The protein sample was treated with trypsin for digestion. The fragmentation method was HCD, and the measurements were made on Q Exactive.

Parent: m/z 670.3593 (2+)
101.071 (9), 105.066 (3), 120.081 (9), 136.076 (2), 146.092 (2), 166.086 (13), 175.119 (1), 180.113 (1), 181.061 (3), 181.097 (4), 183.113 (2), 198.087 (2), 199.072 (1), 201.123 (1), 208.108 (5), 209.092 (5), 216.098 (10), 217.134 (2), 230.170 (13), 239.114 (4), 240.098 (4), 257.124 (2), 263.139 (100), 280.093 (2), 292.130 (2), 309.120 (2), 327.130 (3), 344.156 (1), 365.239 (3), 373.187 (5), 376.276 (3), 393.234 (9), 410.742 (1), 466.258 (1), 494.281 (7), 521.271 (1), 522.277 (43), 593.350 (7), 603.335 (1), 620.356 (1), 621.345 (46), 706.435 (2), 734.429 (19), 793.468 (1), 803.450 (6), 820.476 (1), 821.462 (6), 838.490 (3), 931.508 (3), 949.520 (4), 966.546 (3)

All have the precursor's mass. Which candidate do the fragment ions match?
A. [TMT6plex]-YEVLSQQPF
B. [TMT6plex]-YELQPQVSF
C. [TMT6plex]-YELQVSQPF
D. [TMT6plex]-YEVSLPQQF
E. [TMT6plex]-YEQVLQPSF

A
Matched b and y ions per candidate: 8 for A, 3 for B, 5 for C, 5 for D and 3 for E.

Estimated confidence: high, 99%
Annotation: imm. Q = 101.071, imm. F = 120.081, imm. Y = 136.076, y1 = 166.086, int LS-H2O = 183.113, int SQ-H2O = 198.087, int LS = 201.123, int SQ = 216.098, cleaved tag = 230.170, int QQ = 257.124, y2 = 263.139, int SQQ = 344.156, a1 = 365.239, y3-H2O = 373.187, b1 = 393.234, a2 = 494.281, b2 = 522.277, a3 = 593.350, b3-H2O = 603.335, b3 = 621.345, a4 = 706.435, b4 = 734.429, a5 = 793.468, b5-H2O = 803.450, b5 = 821.462, b6-H2O = 931.508, b6 = 949.520